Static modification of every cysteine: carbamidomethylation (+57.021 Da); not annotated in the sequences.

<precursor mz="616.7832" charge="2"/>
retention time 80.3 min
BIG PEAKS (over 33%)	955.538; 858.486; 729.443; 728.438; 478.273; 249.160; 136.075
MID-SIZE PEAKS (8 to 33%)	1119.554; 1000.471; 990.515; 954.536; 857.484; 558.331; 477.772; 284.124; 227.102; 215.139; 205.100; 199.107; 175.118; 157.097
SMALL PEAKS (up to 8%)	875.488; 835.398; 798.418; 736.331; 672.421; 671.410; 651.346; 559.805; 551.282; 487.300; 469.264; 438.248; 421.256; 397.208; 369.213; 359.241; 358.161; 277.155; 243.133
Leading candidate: TMSDFTVFER
Est. probability: 0.90
Mass error: -2.0 ppm | Share of listed intensity explained: 8% | Cleavages seen: 4 of 9 | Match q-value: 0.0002 | From protein: GATOR2 complex protein MIOS (MIOS, Q9NXC5) | Protein positions: 346-355 | Protein's organism: Homo sapiens | Precursor neutral mass: 1231.552 Da | Residues whose order the peaks leave open: T1-M2, S3-D4, T6-E9
Fragment ions:
175.118,y1 +R
651.346,y5
798.418,y6 +F
1000.471,y8 +SD
205.100,a2
Probable co-eluting peptide: LYPEGLAQLAR, charge 2, m/z 615.84; its peaks: b2 277.155, y3 359.241, y4 487.300, y7 728.438, y8 857.484, y9 954.536

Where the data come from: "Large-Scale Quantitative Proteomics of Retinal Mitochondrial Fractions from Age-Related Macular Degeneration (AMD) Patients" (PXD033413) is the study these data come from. Taxonomy: Homo sapiens. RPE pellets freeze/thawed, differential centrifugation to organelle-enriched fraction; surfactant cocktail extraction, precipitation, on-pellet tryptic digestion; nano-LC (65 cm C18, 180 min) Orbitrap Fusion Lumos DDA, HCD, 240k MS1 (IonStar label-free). The sample: material: retinal pigment epithelium, organelle-enriched fraction; clinical group: no AMD (Minnesota Grading System stage 1). Proteins were proteolysed with trypsin. Source instrument: Orbitrap Fusion Lumos.